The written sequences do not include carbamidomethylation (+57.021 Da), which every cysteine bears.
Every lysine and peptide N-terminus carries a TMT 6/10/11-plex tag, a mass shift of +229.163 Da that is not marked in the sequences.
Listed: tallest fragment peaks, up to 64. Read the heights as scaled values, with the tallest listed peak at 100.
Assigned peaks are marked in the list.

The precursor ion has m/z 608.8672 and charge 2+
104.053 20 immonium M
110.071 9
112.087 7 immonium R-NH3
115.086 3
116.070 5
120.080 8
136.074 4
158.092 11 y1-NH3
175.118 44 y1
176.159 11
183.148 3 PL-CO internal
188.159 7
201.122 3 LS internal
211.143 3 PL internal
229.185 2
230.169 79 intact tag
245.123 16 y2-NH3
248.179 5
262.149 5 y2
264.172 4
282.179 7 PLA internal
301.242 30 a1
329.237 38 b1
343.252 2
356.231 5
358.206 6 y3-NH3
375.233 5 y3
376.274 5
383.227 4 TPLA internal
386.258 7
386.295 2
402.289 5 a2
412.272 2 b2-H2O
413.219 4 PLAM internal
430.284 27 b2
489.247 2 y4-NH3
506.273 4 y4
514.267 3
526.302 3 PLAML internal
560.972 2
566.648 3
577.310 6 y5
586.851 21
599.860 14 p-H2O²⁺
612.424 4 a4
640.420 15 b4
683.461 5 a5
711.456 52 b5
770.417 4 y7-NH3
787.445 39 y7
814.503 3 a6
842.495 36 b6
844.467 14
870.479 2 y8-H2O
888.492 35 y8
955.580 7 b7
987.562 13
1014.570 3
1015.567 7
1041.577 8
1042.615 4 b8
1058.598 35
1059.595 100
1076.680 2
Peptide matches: {"VTPLAMLSR": "99%"}
Modifications: only the fixed ones
Formula: C51[13C]4H98N13[15N]O14S
Monoisotopic mass: 1215.7212 Da
Error: -1.1 ppm
Explained intensity: 66%
Cleavages seen: 7 of 8
Organism: Nematostella vectensis
Observed mass: 1215.720 Da

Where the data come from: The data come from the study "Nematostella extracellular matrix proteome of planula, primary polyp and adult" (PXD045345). Sample organism: Nematostella vectensis. Experimental condition: material: decellularized mesoglea (extracellular matrix). Cleavage enzyme: trypsin. Acquisition was done on Q Exactive.